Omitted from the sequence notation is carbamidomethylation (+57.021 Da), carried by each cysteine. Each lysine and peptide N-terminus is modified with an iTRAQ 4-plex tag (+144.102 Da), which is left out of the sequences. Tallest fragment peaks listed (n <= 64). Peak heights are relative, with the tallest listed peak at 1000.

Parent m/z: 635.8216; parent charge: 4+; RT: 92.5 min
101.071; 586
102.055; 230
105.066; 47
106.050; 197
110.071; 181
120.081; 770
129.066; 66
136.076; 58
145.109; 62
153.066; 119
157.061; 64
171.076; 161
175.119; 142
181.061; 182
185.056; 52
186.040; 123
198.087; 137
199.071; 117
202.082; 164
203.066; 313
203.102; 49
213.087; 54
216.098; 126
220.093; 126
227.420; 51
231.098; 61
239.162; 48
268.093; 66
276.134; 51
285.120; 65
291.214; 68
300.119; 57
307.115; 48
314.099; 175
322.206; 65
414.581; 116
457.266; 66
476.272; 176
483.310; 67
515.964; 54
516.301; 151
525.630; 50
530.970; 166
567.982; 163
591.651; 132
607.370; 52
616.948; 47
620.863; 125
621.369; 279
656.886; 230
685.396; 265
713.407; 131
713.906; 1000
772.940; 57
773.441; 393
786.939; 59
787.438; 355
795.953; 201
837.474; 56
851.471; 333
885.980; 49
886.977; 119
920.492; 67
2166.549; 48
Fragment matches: 106.05 y1, 220.09 y2, 483.31 b4²⁺, 621.37 b6²⁺, 414.58 b6³⁺, 656.89 b7²⁺, 685.40 b8²⁺, 457.27 b8³⁺, 713.91 b9²⁺, 476.27 b9³⁺, 787.44 b10²⁺, 851.47 b11²⁺, 567.98 b11³⁺, 202.08 y2-H2O, 203.07 y2-NH3, 885.98 b12-H2O²⁺, 129.07 internal AG, 198.09 internal QS-H2O, 203.10 internal TE-CO, 213.09 internal TE-H2O, 216.10 internal QS, 231.10 internal TE, 276.13 internal FQ, 101.07 immonium Q, 102.06 immonium E, 120.08 immonium F, 145.11 whole tag
Best match: FKEKFEAGGFQSSQSTENS
Confidence in the match: 0.99
PTMs: only the fixed ones; Monoisotopic mass: 2539.2556 Da; Precursor error: +0.7 ppm; Matched intensity: 62%; Source protein: Cytochrome c oxidase assembly factor 6 homolog (Coa6, Q8BGD8); Residues: 61-79; Protein's organism: Mus musculus

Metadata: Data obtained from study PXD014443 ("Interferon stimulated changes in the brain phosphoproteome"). Organism(s): Mus musculus. Sample details: material: primary astrocytes; extract: singly phosphorylated peptides; fraction: 2. The peptides result from digestion with trypsin. Acquisition was done on Q Exactive.